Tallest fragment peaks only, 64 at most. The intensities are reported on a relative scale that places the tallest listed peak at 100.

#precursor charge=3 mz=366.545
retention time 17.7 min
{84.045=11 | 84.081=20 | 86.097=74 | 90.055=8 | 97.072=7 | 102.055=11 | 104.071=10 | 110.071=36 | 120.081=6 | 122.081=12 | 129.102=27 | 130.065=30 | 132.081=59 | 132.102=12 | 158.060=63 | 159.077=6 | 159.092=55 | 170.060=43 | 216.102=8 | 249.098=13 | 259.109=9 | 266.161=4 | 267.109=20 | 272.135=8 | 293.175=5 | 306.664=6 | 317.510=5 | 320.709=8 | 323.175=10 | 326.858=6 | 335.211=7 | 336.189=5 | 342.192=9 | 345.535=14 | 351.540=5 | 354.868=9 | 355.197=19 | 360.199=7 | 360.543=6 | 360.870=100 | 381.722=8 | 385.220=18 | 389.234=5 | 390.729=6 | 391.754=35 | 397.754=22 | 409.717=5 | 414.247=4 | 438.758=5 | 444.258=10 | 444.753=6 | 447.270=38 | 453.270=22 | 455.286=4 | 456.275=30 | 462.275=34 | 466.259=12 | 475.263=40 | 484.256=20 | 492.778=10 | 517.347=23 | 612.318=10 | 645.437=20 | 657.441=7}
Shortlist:
1) WEHKTRKL (99%)
Modified residues: none; Formula: C50H80N16O12; Calculated monoisotopic mass: 1096.6142 Da; Share of listed intensity explained: 40%; Backbone bonds with an ion: 5 of 7; Source protein: Phosphatidylethanolamine N-methyltransferase (PEMT, Q9UBM1); Position in protein: 35-42; Taxon: Homo sapiens; Observed mass: 1096.613 Da; Stretches of unproven order: T5-K7
Labelled peaks: 360.870 parent-NH3+++, 86.097 immonium L/I, 159.092 immonium W, 447.270 y7-H2O++, 110.071 immonium H, 391.754 y6++, 456.275 y7++, 517.347 y4, 645.437 y5, 84.081 immonium K-NH3, 132.102 y1, 84.045 immonium E-H2O, 102.055 immonium E, 360.543 parent-H2O+++

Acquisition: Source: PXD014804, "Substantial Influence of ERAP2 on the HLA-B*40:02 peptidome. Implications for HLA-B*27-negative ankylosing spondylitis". Taxonomy: Homo sapiens. The sample: strain: HMy2.C1R transfected with HLA-B*40:02; material: B lymphoblastoid cells; extract: HLA class I-bound peptides (W6/32 immunoaffinity, acid elution). Was there a digestion step? No, the peptides were measured without protease treatment. Instrument: Q Exactive; fragmentation: HCD.